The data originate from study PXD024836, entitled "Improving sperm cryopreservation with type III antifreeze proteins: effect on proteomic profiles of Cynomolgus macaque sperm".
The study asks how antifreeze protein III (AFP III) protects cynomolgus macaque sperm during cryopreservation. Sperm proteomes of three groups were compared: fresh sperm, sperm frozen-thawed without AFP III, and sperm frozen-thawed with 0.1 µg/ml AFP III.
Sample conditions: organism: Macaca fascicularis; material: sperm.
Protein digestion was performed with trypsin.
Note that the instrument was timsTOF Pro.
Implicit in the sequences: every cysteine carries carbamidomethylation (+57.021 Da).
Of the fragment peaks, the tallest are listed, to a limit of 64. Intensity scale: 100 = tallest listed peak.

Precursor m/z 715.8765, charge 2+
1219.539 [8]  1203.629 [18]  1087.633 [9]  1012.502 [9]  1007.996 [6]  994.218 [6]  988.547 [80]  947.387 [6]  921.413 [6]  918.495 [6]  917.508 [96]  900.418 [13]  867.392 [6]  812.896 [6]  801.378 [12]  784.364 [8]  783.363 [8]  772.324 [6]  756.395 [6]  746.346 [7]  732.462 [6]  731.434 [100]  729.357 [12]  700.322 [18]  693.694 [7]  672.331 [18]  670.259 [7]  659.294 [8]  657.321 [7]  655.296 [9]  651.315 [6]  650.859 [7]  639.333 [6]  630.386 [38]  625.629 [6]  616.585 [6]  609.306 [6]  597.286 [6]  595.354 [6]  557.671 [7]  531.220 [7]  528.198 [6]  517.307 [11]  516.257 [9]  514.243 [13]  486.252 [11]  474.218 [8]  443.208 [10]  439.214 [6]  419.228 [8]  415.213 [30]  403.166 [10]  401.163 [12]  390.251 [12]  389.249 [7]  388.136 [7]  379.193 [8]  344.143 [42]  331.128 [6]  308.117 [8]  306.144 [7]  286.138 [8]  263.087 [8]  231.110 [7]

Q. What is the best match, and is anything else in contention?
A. IDDVAWTIQLTR (99%)

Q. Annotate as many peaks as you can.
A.
731.43,y6
917.51,y7
988.55,y8
344.14,b3
630.39,y5
415.21,a4
672.33,a6
700.32,b6
514.24,b5
401.16,DDVA internal
801.38,b7
517.31,y4
486.25,a5
443.21,b4
1087.63,y9
286.14,DVA internal
783.36,b7-H2O
389.25,y3

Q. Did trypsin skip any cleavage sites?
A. It has none.

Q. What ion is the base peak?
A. The annotation at m/z 731.434 is y6, which stands for the last 6 residues (TIQLTR), charge 1+.